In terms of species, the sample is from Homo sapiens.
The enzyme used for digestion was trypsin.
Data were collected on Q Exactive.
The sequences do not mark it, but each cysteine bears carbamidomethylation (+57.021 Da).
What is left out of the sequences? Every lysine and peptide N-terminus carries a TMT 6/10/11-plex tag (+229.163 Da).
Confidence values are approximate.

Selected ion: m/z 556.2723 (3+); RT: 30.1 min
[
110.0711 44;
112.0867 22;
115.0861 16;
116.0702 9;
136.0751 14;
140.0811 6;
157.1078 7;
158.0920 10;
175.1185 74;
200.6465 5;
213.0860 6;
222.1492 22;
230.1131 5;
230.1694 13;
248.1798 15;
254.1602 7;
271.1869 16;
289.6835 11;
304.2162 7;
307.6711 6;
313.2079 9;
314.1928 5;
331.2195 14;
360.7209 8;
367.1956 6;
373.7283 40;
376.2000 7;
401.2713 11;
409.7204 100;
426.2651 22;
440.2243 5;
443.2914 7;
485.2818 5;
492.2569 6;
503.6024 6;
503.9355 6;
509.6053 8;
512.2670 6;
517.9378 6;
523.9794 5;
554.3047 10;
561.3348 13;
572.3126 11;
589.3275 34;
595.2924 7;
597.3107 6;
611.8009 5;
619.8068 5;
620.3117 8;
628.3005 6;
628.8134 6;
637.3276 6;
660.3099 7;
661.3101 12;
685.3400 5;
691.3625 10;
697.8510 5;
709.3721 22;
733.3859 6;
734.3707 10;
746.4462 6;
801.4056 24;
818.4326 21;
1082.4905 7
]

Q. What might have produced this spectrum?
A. {"GRYPDHS(+79.97)VDRR": "99%"}

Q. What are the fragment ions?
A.
b5++ 409.7204
y1+ 175.1185
imm(H) 110.0711
b3-NH3+ 589.3275
b5-NH3+ 801.4056
b2++ 222.1492
b2-NH3+ 426.2651
imm(R-NH3) 112.0867
b5+ 818.4326
y2+ 331.2195
imm(Y) 136.0751
whole tag 230.1694
y1-NH3+ 158.0920
y2-H2O+ 313.2079
y6-H3PO4++ 376.2000
b2+ 443.2914
y1-H2O+ 157.1078
y5-H3PO4++ 307.6711
internal PD 213.0860
b10-H3PO4++ 697.8510
b9-H3PO4++ 619.8068
y2-NH3+ 314.1928

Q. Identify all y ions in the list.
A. y1 and y2.

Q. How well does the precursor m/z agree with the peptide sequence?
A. Since the calculated m/z is 556.2719, the error works out to +0.7 ppm.

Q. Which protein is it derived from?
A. Scaffold attachment factor B1 (SAFB, Q15424), residues 755 to 765.